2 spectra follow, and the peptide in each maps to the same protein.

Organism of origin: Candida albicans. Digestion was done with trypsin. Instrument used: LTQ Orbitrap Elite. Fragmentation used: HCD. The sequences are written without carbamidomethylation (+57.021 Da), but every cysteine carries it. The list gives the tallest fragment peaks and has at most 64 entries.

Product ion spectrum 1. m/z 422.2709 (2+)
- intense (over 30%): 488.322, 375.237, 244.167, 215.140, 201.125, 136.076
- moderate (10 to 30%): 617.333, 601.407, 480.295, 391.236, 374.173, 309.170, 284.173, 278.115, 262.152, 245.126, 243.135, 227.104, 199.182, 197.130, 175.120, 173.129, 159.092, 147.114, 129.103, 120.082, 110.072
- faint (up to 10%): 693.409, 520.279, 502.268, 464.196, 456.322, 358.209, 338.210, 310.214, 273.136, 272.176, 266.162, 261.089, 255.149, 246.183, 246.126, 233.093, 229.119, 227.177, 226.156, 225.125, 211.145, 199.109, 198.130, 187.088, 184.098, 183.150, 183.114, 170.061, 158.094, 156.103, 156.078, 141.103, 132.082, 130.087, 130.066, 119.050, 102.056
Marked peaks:
102.056	a1
158.094	y1-NH3
175.120	y1
215.140	a2
225.125	b2-H2O
243.135	b2
245.126	y2-NH3
262.152	y2
338.210	b3-H2O
358.209	y3-NH3
375.237	y3
488.322	y4
601.407	y5
Best hit: ELILISR
Confidence: 0.99
Lower-ranked matches: none

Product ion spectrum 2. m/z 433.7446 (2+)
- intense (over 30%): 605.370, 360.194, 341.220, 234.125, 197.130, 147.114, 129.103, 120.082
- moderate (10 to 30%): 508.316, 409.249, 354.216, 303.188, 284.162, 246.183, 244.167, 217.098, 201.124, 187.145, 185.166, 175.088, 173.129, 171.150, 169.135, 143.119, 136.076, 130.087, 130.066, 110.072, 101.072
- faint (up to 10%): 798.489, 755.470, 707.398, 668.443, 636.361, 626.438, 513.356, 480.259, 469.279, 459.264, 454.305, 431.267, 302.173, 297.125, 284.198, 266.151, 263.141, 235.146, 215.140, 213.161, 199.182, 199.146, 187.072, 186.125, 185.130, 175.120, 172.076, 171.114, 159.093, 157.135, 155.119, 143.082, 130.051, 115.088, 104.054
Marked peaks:
120.082	Imm-F
129.103	y1-H2O
130.087	y1-NH3
136.076	Imm-Y
147.114	y1
234.125	a2
246.183	y2
303.188	y5 2+
360.194	int PVY
409.249	y3
459.264	int PVYV
508.316	y4
605.370	y5
Best hit: NFPVYVK
Confidence: 0.99
Lower-ranked matches: none

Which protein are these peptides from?
Nuclear pore protein (CAALFM_C201220WA, A0A1D8PGB0).

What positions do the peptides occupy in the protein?
NFPVYVK (442-448), ELILISR (677-683).

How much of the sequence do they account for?
Together they cover 14 out of 960 residues (1%).